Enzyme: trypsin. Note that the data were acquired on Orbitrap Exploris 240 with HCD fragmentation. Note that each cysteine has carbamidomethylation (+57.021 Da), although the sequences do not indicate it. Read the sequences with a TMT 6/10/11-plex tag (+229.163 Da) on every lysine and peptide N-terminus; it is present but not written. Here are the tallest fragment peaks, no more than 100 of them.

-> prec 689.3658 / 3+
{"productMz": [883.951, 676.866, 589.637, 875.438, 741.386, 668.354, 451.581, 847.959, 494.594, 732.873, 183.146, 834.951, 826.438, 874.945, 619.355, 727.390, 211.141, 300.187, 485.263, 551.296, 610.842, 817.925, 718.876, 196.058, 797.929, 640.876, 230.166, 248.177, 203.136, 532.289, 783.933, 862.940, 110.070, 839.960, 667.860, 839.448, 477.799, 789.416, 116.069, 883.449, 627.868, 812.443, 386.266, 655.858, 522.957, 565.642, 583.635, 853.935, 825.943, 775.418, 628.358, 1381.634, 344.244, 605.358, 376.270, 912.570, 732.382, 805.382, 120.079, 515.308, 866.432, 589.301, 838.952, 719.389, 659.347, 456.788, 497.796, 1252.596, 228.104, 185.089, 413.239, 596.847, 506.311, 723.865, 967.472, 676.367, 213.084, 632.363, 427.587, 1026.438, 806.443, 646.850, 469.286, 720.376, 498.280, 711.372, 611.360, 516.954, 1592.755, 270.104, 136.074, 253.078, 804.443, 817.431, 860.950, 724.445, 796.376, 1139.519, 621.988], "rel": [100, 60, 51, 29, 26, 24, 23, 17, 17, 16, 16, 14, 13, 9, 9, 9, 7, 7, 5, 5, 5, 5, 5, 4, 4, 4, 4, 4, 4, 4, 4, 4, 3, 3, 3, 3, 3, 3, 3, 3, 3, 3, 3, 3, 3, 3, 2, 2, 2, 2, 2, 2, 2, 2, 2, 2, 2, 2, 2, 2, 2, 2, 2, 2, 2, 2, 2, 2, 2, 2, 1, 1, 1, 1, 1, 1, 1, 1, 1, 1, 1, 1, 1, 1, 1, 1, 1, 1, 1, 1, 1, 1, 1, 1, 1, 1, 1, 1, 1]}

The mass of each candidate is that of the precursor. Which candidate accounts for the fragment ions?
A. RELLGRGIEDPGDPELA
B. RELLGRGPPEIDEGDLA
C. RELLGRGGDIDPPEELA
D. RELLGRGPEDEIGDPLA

D fits best.

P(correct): 99%
Annotated peaks: 183.146 = int(PL-CO), 185.089 = int(DP-CO), 203.136 = y2, 211.141 = int(PL), 213.084 = int(DP), 230.166 = intact tag, 270.104 = int(GDP), 300.187 = y3, 386.266 = b1, 469.286 = b6-NH3 2+, 477.799 = b6 2+, 497.796 = b7-NH3 2+, 498.280 = b2-NH3, 506.311 = b7 2+, 515.308 = b2, 610.842 = b9-NH3 2+, 611.360 = b3-NH3, 619.355 = b9 2+, 667.860 = b10-H2O 2+, 668.354 = b10-NH3 2+, 676.866 = b10 2+, 724.445 = b4-NH3, 732.382 = b11-H2O 2+, 732.873 = b11-NH3 2+, 741.386 = b11 2+, 789.416 = b12-NH3 2+, 797.929 = b12 2+, 817.431 = b13-H2O 2+, 817.925 = b13-NH3 2+, 826.438 = b13 2+, 874.945 = b14-H2O 2+, 875.438 = b14-NH3 2+, 883.951 = b14 2+